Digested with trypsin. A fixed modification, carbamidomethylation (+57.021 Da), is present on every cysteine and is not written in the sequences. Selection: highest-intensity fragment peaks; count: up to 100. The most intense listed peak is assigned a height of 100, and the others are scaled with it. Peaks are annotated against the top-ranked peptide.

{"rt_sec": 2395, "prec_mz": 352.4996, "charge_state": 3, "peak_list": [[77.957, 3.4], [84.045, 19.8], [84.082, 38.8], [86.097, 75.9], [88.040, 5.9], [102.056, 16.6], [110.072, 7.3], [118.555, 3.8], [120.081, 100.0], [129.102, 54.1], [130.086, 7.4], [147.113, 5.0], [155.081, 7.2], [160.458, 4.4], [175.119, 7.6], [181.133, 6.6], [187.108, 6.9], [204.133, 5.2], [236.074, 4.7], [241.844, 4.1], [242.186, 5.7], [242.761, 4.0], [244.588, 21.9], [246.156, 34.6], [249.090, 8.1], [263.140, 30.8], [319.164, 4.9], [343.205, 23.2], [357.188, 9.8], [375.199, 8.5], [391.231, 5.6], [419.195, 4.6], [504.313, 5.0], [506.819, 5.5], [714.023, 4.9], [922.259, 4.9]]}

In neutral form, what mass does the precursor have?
The m/z less the proton mass (1.00728), all multiplied by 3, is 1054.477 Da.

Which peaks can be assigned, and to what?
175.119 → y1
246.156 → y2
375.199 → y3
249.090 → b2
419.195 → b4
357.188 → y3-18
84.045 → imm(E-18)
88.040 → imm(D)
102.056 → imm(E)
120.081 → imm(F)

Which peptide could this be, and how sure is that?
M[Oxidation]TVADFEAR
Probability correct: 99%